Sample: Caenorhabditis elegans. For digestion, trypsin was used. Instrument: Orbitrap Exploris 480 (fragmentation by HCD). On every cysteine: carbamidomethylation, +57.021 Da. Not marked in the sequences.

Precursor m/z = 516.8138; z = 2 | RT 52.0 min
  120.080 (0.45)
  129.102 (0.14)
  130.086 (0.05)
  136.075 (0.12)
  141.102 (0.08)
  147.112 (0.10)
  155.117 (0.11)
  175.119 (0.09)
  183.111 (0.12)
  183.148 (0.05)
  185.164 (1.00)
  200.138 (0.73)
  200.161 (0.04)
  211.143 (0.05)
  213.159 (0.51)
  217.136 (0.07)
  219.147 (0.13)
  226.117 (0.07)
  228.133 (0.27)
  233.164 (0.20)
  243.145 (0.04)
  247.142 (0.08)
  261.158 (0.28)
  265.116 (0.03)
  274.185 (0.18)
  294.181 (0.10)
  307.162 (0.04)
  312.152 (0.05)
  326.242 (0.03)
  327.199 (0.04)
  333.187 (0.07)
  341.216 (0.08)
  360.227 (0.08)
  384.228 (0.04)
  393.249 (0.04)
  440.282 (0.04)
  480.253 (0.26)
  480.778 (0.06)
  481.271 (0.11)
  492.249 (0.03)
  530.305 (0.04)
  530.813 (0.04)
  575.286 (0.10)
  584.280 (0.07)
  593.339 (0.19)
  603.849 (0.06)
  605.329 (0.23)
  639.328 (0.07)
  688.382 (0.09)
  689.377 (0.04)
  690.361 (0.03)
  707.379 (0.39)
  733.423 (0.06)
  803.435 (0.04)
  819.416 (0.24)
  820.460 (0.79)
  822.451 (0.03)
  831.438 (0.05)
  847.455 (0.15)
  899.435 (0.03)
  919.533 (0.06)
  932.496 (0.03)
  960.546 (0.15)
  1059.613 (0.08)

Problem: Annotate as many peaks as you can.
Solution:
175.119 → y_1 +R
333.187 → y_3 +TG
480.253 → y_4 +F
593.339 → y_5 +I
707.379 → y_6 +N
820.460 → y_7 +L
919.533 → y_8 +V
213.159 → b_2 +LV
326.242 → b_3 +L
440.282 → b_4 +N
689.377 → y_6-18
690.361 → y_6-17
803.435 → y_7-17
185.164 → a_2
200.138 → int(LN-28)
228.133 → int(LN)
233.164 → int(IF-28)
261.158 → int(IF)
327.199 → int(VLN)
341.216 → int(LNI)
120.080 → imm. F

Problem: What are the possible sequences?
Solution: LVLNIFTGR, probability 0.99

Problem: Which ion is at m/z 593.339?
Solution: The ion at m/z 593.339 is y_5, corresponding to the last 5 residues (IFTGR), charge 1+.

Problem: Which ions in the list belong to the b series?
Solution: b2, b3 and b4.

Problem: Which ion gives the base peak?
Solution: m/z: 185.164 | Ion: a_2 | Description: the first 2 residues (LV), charge 1+, minus CO

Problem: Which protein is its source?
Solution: Exocyst complex component 5 (sec-10, Q18406), residues 234 to 242.